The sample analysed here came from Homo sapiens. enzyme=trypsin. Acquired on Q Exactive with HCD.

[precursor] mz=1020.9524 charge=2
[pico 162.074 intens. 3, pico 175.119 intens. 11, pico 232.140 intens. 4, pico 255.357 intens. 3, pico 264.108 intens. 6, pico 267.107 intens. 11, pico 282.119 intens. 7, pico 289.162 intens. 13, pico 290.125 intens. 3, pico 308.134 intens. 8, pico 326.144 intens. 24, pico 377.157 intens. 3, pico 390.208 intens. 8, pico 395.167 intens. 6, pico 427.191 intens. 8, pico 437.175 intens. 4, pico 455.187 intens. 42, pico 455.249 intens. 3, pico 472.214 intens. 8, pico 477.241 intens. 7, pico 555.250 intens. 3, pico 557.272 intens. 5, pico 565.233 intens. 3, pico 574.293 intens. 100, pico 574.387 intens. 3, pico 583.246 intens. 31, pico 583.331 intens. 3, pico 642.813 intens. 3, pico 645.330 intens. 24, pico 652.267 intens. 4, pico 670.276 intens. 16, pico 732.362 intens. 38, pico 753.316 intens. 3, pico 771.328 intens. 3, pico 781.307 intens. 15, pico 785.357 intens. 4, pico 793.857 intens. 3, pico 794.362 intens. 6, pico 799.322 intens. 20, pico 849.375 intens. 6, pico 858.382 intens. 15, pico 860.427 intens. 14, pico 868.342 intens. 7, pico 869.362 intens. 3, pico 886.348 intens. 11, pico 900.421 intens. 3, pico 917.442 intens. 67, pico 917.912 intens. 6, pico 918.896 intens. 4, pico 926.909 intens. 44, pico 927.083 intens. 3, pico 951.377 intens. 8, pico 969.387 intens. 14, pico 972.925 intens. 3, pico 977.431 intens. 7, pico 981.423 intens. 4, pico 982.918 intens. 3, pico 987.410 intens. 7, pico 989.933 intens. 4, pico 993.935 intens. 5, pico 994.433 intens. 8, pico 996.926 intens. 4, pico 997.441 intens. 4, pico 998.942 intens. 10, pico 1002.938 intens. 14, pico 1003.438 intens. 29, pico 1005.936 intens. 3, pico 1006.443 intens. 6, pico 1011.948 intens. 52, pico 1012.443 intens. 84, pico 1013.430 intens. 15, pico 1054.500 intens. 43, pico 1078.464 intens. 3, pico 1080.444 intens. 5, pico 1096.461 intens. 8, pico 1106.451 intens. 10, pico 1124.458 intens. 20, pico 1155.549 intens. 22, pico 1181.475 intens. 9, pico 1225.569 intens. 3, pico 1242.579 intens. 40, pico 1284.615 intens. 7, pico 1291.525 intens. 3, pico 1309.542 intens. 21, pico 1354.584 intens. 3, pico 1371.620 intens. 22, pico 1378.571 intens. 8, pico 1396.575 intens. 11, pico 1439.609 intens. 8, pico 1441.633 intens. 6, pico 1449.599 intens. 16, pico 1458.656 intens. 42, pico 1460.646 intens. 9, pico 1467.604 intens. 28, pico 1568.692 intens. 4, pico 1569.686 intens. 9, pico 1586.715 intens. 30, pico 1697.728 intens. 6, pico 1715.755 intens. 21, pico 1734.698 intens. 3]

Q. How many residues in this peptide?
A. Peptide length = 20 residues.

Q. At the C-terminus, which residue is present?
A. R, arginine.

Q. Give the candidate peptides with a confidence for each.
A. STHEQSESTHGQSAPSTGGR, 99%

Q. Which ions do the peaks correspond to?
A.
m/z 175.12: y1
m/z 232.14: y2
m/z 289.16: y3
m/z 390.21: y4
m/z 477.24: y5
m/z 574.29: y6
m/z 645.33: y7
m/z 732.36: y8
m/z 860.43: y9
m/z 917.44: y10
m/z 1054.50: y11
m/z 1155.55: y12
m/z 1242.58: y13
m/z 1371.62: y14
m/z 1458.66: y15
m/z 1586.72: y16
m/z 793.86: y16++
m/z 1715.76: y17
m/z 858.38: y17++
m/z 926.91: y18++
m/z 977.43: y19++
m/z 326.14: b3
m/z 455.19: b4
m/z 583.25: b5
m/z 670.28: b6
m/z 799.32: b7
m/z 886.35: b8
m/z 1124.46: b10
m/z 1181.48: b11
m/z 1309.54: b12
m/z 1396.58: b13
m/z 1467.60: b14
m/z 557.27: y6-NH3
m/z 900.42: y10-NH3
m/z 1354.58: y14-NH3
m/z 1441.63: y15-NH3
m/z 1568.69: y16-H2O
m/z 1569.69: y16-NH3
m/z 1697.73: y17-H2O
m/z 849.38: y17-H2O++
m/z 917.91: y18-H2O++
m/z 308.13: b3-H2O
m/z 437.18: b4-H2O
m/z 565.23: b5-H2O
m/z 652.27: b6-H2O
m/z 781.31: b7-H2O
m/z 868.34: b8-H2O
m/z 969.39: b9-H2O
m/z 1106.45: b10-H2O
m/z 1291.53: b12-H2O
m/z 1378.57: b13-H2O
m/z 1449.60: b14-H2O
m/z 427.19: a4
m/z 555.25: a5
m/z 771.33: a7
m/z 1096.46: a10
m/z 1439.61: a14
m/z 1011.95: p-H2O++
m/z 1012.44: p-NH3++
m/z 267.11: int HE
m/z 377.16: int HEQ-H2O
m/z 395.17: int HEQ

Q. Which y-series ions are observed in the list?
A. y1, y2, y3, y4, y5, y6, y7, y8, y9, y10, y11, y12, y13, y14, y15, y16, y17, y18 and y19.

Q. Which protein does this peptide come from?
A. Filaggrin (FLG, P20930), residues 2095 to 2114.

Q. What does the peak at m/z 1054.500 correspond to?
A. The m/z 1054.500 peak is y11, meaning the last 11 residues (HGQSAPSTGGR), charge 1+.

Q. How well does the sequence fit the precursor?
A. Expected m/z 1020.9519; deviation +0.5 ppm.